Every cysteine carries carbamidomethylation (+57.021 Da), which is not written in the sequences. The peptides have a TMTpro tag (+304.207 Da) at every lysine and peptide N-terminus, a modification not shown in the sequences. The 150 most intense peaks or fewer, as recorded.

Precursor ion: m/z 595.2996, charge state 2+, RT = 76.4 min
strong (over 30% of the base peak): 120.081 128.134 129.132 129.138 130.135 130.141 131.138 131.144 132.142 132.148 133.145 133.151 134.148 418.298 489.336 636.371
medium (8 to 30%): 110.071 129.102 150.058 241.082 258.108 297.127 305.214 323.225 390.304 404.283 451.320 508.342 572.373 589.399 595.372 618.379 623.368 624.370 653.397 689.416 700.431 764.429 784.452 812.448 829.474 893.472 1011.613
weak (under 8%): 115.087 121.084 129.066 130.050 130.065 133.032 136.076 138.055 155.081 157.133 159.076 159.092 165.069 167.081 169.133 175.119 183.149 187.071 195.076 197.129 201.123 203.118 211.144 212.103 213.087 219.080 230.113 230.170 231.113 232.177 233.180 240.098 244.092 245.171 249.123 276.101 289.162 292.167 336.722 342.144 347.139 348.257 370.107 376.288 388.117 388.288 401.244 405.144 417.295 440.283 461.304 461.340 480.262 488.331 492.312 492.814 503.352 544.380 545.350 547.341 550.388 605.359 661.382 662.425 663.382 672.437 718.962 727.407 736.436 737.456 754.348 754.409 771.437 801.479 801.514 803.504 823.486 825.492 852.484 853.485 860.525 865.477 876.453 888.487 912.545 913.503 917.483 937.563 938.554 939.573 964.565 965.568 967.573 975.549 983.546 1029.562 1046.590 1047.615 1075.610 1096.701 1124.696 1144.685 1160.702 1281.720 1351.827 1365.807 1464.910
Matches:
1) LAM[Oxidation]QEFM | 99%
Precursor mass error: +0.2 ppm
Cleavages seen: 6 of 6
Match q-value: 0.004
Neutral mass: 1188.585 Da
Cleavage: one end was not made by the enzyme
Order not shown by the fragments: none
Marked peaks: 120.081 imm. F, 489.336 b2+, 636.371 b3+, 131.138 tag reporter, 132.142 tag reporter, 128.134 tag reporter, 129.132 tag reporter, 130.135 tag reporter, 418.298 b1+, 129.138 tag reporter, 130.141 tag reporter, 131.144 tag reporter, 133.145 tag reporter, 132.148 tag reporter, 133.151 tag reporter, 134.148 tag reporter, 700.431 b4-CH4SO+, 829.474 b5-CH4SO+, 764.429 b4+, 893.472 b5+, 572.373 b3-CH4SO+, 297.127 y2+, 150.058 y1+, 305.214 intact tag, 258.108 internal QE, 390.304 a1+, 865.477 a5+, 736.436 a4+, 240.098 internal QE-H2O, 276.101 internal M[Oxidation]Q, 876.453 b5-NH3+, 121.084 imm. F iso1, 461.340 a2+, 230.113 internal QE-CO, 219.080 internal AM[Oxidation], 405.144 internal M[Oxidation]QE, 347.139 internal AM[Oxidation]Q

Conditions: Material from Rattus norvegicus was analysed. The sample: material: hippocampus; time: aged (70 weeks old at start); tmt mix: ethanol gavage and water gavage rats; fraction: 22. Cleaved with trypsin. The peptides were measured on Q Exactive HF.